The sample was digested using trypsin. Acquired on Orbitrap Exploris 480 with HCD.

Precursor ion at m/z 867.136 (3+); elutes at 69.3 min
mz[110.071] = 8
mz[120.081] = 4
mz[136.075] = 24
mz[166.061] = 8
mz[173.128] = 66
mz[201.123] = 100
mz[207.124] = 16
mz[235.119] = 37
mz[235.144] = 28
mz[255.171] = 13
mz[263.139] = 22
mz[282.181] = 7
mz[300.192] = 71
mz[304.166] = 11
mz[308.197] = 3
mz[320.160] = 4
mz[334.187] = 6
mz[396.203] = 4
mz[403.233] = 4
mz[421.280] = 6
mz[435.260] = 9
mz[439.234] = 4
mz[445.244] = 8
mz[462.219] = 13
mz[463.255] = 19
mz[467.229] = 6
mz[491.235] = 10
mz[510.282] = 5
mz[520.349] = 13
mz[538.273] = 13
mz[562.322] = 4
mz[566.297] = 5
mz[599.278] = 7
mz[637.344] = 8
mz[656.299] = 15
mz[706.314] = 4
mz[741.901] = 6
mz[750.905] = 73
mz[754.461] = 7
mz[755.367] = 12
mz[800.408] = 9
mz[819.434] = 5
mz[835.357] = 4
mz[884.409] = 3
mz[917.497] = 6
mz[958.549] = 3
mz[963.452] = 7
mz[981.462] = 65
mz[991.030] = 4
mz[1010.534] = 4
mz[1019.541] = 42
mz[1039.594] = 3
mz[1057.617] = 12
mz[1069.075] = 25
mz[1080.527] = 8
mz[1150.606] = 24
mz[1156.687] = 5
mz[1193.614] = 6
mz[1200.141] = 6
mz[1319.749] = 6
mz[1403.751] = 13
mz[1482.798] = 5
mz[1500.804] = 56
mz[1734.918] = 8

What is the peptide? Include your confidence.
1. SLVYVGFVPHPPILVPEVGHGEEK, 0.99

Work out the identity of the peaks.
201.123 is b2, 750.905 is y14(2+), 300.192 is b3, 173.128 is a2, 981.462 is y9, 1500.804 is y14, 1019.541 is y19(2+), 235.119 is internal-PH, 235.144 is internal-VY-28, 1069.075 is y20(2+), 1150.606 is y21(2+), 136.075 is Y immonium, 263.139 is internal-VY, 463.255 is b4, 207.124 is internal-PH-28, 656.299 is y6, 462.219 is y4, 520.349 is internal-PPILV, 1403.751 is y13, 755.367 is y7, 304.166 is internal-VGF, 491.235 is y9(2+), 435.260 is a4, 445.244 is b4-18, 110.071 is H immonium, 1080.527 is y10, 1734.918 is y16, 599.278 is y5, 963.452 is y9-18, 282.181 is b3-18, 1193.614 is y11, 1200.141 is y22(2+), 467.229 is internal-YVGF, 741.901 is y14-18(2+), 917.497 is y17(2+), 334.187 is internal-VPH, 421.280 is internal-PPIL, 819.434 is y15(2+), 1482.798 is y14-18, 562.322 is b5, 320.160 is internal-YVG, 991.030 is y18(2+), 1010.534 is y19-18(2+), 403.233 is internal-VGFV, 120.081 is F immonium, 884.409 is y8, 308.197 is internal-PPI